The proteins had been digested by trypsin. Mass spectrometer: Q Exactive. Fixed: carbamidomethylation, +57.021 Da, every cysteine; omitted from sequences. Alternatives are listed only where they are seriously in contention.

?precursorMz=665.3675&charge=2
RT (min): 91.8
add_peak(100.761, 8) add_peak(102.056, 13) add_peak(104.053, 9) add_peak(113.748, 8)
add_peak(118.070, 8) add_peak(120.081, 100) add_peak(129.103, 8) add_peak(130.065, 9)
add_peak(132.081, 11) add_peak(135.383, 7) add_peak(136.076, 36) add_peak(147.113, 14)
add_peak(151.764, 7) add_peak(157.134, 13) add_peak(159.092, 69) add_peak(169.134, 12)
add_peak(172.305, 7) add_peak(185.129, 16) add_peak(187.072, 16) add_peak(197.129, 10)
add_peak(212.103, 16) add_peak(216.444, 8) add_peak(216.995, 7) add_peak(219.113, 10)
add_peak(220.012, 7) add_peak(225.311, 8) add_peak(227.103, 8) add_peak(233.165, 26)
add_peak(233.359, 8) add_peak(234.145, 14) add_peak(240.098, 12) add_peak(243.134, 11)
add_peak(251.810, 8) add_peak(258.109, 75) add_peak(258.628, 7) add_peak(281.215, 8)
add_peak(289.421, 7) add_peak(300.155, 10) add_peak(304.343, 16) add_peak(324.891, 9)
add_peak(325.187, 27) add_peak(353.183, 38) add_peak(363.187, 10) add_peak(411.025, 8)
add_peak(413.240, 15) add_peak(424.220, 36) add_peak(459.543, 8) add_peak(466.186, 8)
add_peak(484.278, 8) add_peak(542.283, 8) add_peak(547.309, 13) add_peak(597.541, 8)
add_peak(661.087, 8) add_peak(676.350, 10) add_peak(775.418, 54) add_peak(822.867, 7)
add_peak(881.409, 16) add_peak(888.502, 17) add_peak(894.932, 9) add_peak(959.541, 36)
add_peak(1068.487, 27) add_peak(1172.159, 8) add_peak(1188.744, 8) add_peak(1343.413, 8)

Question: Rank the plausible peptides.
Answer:
#1 EGALAIVEALESK, 0.99

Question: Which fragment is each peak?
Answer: 258.11 b3; 775.42 y7; 353.18 b4-18; 959.54 y9; 424.22 b5-18; 888.50 y8; 187.07 b2; 413.24 int. AIVE; 147.11 y1; 234.15 y2; 102.06 a1; 547.31 y5; 240.10 b3-18; 676.35 y6; 363.19 y3; 300.16 int. VEA; 129.10 y1-18